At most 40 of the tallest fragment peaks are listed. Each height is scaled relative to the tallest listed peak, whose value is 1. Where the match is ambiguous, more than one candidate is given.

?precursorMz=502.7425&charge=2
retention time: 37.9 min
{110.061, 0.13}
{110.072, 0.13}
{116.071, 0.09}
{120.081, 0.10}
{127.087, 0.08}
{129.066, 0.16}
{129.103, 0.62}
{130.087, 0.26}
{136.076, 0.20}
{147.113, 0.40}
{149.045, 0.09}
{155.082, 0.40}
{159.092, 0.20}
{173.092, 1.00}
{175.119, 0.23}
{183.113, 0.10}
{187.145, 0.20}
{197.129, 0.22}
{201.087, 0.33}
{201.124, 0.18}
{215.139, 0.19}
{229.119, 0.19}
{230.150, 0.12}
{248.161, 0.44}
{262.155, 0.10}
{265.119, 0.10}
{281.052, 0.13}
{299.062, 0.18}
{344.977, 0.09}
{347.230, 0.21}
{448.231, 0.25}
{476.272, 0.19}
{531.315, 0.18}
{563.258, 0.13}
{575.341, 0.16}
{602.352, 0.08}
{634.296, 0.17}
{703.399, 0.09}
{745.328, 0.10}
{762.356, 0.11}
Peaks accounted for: y1 +R 175.119, y3 +SW 448.231, y4 +D 563.258, y5 +A 634.296, y6 +Q 762.356, y6-NH3 745.328, a2 215.139, imm. W 159.092
Shortlist: {"EIQADSWR": 0.90}
Molecular formula: C43H65N13O15
Calculated monoisotopic mass: 1003.4723 Da
Matched intensity: 17%
Bond coverage: 5 of 7
From protein: Nesprin-2 (Syne2, Q6ZWQ0)
Location: 6359-6366
Taxon: Mus musculus
Order not fixed by the main ion series: E1-I2, S6-W7

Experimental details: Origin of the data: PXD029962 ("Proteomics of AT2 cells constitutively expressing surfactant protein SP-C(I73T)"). This sample is of Mus musculus origin. Peptides were produced with trypsin as the protease. Setup: Q Exactive HF, HCD.